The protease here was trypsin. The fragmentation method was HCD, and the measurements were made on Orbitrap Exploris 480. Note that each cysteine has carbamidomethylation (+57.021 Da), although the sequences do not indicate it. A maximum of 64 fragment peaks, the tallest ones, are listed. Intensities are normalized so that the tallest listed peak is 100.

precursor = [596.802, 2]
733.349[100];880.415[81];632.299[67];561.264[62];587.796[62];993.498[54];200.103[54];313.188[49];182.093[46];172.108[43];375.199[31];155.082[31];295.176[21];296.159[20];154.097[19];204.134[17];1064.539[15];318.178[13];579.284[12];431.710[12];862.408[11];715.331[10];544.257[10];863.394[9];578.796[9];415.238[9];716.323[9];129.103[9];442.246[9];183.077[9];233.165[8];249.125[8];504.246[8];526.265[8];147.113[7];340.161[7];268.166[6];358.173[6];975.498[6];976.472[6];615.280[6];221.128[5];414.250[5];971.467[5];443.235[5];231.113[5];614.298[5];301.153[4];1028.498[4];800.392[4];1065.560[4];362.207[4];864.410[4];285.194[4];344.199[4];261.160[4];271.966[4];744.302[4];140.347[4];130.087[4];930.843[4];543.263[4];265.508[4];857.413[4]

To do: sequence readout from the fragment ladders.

The precursor, m/z 596.802 with charge state 2+, has neutral mass 1191.589 Da.

y ladder, starting at 19.018 for water plus a proton, read from the C-terminus:
y1 147.113: +128.095 = K
y2 204.134: +57.021 = G
y3 318.178: +114.044 = N
y4 375.199: +57.021 = G
y5 504.246: +129.047 = E
y6 561.264: +57.018 = G
y7 632.299: +71.035 = A
y8 733.349: +101.050 = T
y9 880.415: +147.066 = F
y10 993.498: +113.083 = L/I
y11 1064.539: +71.041 = A
Difference between MH+ and the last y ion: 128.06 = Q

From the N-terminus, the b series, with one proton (1.007) as its origin:
b2 200.103: +199.096 = possibly A + Q
b3 313.188: +113.085 = L/I

The assignment is QALFTAGEGNGK, and calculation gives its mass as 1191.588 Da. Note that the steps do not separate L from I.

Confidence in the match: very strong, 99%
Peak assignments: y8 at 733.349 | y9 at 880.415 | y7 at 632.299 | y6 at 561.264 | p-H2O++ at 587.796 | y10 at 993.498 | b2 at 200.103 | b3 at 313.188 | b2-H2O at 182.093 | a2 at 172.108 | y4 at 375.199 | b3-H2O at 295.176 | b3-NH3 at 296.159 | y2 at 204.134 | y11 at 1064.539 | y3 at 318.178 | y9-H2O++ at 431.710 | y9-H2O at 862.408 | y8-H2O at 715.331 | y9-NH3 at 863.394 | y8-NH3 at 716.323 | y1-H2O at 129.103 | b4-H2O at 442.246 | b2-NH3 at 183.077 | int. LF-CO at 233.165 | int. FT at 249.125 | y5 at 504.246 | y1 at 147.113 | y4-NH3 at 358.173 | y10-H2O at 975.498 | y10-NH3 at 976.472 | y7-NH3 at 615.280 | int. FT-CO at 221.128 | b10-H2O at 971.467 | b4-NH3 at 443.235 | int. FT-H2O at 231.113 | y7-H2O at 614.298 | y3-NH3 at 301.153 | b8-H2O at 800.392 | int. LFT at 362.207 | a3 at 285.194 | int. LFT-H2O at 344.199 | int. LF at 261.160 | y1-NH3 at 130.087 | b9-H2O at 857.413